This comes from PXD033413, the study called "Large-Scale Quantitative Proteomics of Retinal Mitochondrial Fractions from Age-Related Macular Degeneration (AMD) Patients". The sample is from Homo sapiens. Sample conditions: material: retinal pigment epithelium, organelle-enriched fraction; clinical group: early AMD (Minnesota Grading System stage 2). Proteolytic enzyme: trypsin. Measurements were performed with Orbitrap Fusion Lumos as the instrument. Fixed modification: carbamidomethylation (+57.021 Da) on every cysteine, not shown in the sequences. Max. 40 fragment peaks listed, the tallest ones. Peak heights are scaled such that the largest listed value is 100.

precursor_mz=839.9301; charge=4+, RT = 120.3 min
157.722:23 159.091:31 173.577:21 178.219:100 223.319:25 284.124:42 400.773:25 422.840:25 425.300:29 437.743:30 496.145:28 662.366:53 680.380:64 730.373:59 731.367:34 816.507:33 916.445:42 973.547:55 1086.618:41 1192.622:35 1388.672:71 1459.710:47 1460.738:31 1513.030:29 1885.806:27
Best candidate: AVTLHSAPPVLPADSSSPAVAPDLFWGTYRPH (90%)
Elemental formula: C155H230N40O44
Calculated mass: 3355.6990 Da
Intensity explained: 53%
Bonds covered: 8 of 31
Protein's organism: Homo sapiens
Cleavage: one end was not made by the enzyme
Order not shown by the fragments: A1-A7, P12-V20, P22-F25, G27-H32
Ions assigned:
mz,ion
1388.672,y11
680.380,b7
730.373,y6
973.547,b10
662.366,b7-H2O
1459.710,y12
284.124,int PAD
916.445,y7
1086.618,b11
159.091,imm W
437.743,b9++